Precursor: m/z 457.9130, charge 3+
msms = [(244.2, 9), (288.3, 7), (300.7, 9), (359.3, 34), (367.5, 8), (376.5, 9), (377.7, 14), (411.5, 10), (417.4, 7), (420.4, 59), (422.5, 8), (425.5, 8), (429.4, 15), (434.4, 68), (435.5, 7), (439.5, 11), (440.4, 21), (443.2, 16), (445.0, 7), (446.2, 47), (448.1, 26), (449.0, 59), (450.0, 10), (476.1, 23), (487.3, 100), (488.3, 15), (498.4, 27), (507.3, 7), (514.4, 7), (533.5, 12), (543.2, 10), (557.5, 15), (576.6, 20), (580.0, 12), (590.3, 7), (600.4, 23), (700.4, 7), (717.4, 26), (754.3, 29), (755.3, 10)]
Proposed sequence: EKEQQEIQALR - 99%
Molecular formula: C57H98N18O21 | Calculated mass: 1370.7154 Da | Matched intensity: 44% | Cleavages seen: 5 of 10 | Stretches of unproven order: E1-Q4, Q5-E6, L10-R11
Annotation: 487.3 (y4), 434.4 (b7-H2O(2+)), 359.3 (y3), 498.4 (b8-H2O(2+) or b4-NH3), 600.4 (y5), 443.2 (b7(2+)), 429.4 (y7(2+)), 488.3 (y4 M+1), 377.7 (b6-H2O(2+)), 543.2 (b9(2+)), 300.7 (y5(2+)), 244.2 (y4(2+)), 590.3 (b10-H2O(2+)), 288.3 (y2), 507.3 (b8(2+))

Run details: The biological material was derived from Magallana gigas. Conditions of this sample: material: gill mitochondria; extract: phosphoprotein-enriched mitochondrial proteins. Digestion of the proteins employed trypsin. Expect fragment mass errors of up to 0.5 m/z.